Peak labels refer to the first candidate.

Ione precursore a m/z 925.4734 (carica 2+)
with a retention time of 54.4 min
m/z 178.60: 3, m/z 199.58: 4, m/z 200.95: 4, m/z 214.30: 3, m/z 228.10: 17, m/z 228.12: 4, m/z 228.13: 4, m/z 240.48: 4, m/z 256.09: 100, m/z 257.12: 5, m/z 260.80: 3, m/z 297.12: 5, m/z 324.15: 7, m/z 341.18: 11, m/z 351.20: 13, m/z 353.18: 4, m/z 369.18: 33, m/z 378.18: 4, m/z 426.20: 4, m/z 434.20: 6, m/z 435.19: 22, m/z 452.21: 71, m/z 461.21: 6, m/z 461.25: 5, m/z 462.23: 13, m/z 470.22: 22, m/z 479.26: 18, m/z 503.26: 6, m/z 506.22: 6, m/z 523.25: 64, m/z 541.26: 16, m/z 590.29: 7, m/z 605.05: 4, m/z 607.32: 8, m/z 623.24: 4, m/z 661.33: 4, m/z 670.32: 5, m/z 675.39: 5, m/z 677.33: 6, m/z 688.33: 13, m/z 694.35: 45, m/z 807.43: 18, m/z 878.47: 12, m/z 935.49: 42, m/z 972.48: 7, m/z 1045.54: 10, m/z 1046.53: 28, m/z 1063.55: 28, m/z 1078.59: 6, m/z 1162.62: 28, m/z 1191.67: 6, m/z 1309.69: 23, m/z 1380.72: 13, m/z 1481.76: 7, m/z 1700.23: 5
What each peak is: 256.09 b2; 452.21 b4-H2O; 523.25 b5-H2O; 694.35 y6; 935.49 y9; 369.18 b3; 1046.53 y10-NH3; 1063.55 y10; 1162.62 y11; 1309.69 y12; 470.22 b4; 479.26 y4; 807.43 y7; 228.10 a2; 541.26 b5; 351.20 y3; 1380.72 y13; 688.33 b6; 462.23 y4-NH3; 878.47 y8; 341.18 a3; 1045.54 y10-H2O; 607.32 y5; 972.48 b9; 590.29 y5-NH3; 1481.76 y14; 677.33 y6-NH3; 461.21 internal QQGF; 670.32 b6-H2O; 257.12 internal QQ; 461.25 y4-H2O; 228.13 internal NL
Ranked matches:
1. (+26)-DNLTAFVQGAISQQGFK: 0.90
Modified residues: an acetaldehyde adduct on the N-terminus
Precursor error: -2.6 ppm
Bond coverage: 13 of 16
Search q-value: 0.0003
Protein match: SusC-like TonB-dependent receptor (Fjoh_0736, A5FLZ8)
Measured neutral mass: 1848.932 Da

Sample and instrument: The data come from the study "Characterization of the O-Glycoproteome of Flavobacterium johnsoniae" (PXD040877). In terms of species, the sample is from Flavobacterium johnsoniae UW101. Experimental condition: strain: UW101; extract: SDS-PAGE gel bands, trypsin digest. Digest: trypsin. MS/MS acquired on Orbitrap Fusion Lumos.